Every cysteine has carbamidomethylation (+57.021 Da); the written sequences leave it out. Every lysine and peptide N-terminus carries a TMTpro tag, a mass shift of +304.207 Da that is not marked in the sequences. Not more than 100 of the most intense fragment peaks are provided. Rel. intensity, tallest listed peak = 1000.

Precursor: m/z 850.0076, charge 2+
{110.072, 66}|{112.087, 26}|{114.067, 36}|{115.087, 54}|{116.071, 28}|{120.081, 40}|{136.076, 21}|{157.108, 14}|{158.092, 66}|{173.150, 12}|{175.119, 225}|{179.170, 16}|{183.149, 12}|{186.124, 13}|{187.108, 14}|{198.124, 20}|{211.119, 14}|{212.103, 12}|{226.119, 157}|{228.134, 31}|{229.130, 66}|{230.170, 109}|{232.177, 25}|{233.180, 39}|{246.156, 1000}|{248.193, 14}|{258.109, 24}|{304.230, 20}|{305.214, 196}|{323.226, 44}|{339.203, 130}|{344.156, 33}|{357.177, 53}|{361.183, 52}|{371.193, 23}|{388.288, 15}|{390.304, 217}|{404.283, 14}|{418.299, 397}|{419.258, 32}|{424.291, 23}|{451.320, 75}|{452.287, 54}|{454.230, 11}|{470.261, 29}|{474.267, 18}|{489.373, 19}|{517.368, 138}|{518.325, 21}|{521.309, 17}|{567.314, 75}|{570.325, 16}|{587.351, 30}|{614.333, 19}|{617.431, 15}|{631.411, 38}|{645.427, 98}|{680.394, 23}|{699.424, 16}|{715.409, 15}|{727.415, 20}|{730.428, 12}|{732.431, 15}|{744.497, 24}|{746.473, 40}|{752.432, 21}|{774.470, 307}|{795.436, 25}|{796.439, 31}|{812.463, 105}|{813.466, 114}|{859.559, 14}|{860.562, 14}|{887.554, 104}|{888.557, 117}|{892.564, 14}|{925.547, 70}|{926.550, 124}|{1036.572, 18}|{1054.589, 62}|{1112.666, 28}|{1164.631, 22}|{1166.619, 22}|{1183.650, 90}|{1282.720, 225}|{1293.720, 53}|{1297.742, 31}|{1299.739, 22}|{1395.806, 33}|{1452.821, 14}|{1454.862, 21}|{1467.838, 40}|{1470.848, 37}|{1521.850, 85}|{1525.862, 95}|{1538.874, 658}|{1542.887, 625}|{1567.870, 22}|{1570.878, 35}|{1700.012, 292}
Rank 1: IVQELPQLLDAR, probability 99%
Chemical formula: C70[13C]7H132N18[15N]2O22
Calculated monoisotopic mass: 1698.0001 Da
Precursor error: +0.3 ppm
Bonds covered: 11 of 11
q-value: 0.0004
Protein: Neutral cholesterol ester hydrolase 1 (NCEH1, Q6PIU2)
Position in protein: 312-323
Peak assignments: y2 at 246.156; b1 at 418.299; b4 at 774.470; y1 at 175.119; a1 at 390.304; intact tag at 305.214; internal PQ at 226.119; b2 at 517.368; internal LPQ at 339.203; b5 iso1 at 888.557; y7 at 812.463; b5 at 887.554; b3 at 645.427; internal PQLLD at 567.314; y8 at 925.547; y2-NH3 at 229.130; y1-NH3 at 158.092; y9 at 1054.589; internal LPQL at 452.287; internal VQE at 357.177; y3 at 361.183; a4 at 746.473; y3-NH3 at 344.156; internal VQ at 228.134; y5 at 587.351; internal VQEL at 470.261; b7 at 1112.666; R-NH3 immonium at 112.087; y7-NH3 at 795.436; internal QE at 258.109; internal QEL at 371.193; y10-H2O at 1164.631; internal PQ-CO at 198.124; a2 at 489.373; y4 at 474.267; y9-H2O at 1036.572; y5-NH3 at 570.325; a3 at 617.431; y6 at 715.409; a5 iso1 at 860.562; y1-H2O at 157.108; a5 at 859.559

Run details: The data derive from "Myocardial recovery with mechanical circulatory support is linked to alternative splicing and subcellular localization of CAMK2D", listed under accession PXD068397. Sample: Homo sapiens. Proteins were cut into peptides with trypsin. Spectrometer: Q Exactive HF-X. Peaks come from MaxQuant's processed lists, in which most multiply charged fragments are given as 1+.